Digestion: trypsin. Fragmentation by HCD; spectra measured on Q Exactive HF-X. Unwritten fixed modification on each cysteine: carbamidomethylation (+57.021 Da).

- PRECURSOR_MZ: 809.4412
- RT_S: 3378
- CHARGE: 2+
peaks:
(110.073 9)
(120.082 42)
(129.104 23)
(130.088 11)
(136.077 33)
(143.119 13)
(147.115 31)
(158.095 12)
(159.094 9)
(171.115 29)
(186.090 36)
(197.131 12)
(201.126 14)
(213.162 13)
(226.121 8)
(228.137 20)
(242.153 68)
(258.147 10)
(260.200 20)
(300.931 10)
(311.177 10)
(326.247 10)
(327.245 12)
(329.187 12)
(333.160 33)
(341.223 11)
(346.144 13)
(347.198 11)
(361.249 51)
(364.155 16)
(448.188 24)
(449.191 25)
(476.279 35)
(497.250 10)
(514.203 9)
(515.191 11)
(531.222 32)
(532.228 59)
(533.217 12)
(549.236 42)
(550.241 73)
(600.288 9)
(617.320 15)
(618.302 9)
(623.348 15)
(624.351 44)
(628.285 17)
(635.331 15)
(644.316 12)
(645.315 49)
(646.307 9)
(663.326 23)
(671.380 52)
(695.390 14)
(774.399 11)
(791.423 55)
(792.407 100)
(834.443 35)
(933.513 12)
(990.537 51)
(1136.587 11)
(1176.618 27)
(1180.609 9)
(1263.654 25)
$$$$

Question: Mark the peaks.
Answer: y_1 +K (147.115), y_3 +AE (347.198), y_6 +PQV (671.380), y_7 +Y (834.443), y_8 +V (933.513), y_9 +G (990.537), y_10 +W (1176.618), y_11 +S (1263.654), b_2 +GL (171.115), b_3 +A (242.153), y_1-H2O (129.104), y_1-NH3 (130.088), y_2-H2O (258.147), y_3-H2O (329.187), a_2 (143.119), imm(Y) (136.077), imm(W) (159.094)

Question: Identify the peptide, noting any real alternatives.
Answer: GLALSWGVYPQVAEK - confident

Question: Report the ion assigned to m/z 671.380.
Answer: It is y_6 at m/z 671.380: the last 6 residues (PQVAEK), charge 1+.

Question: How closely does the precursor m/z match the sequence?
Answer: Expected m/z 809.4354; deviation +7.2 ppm.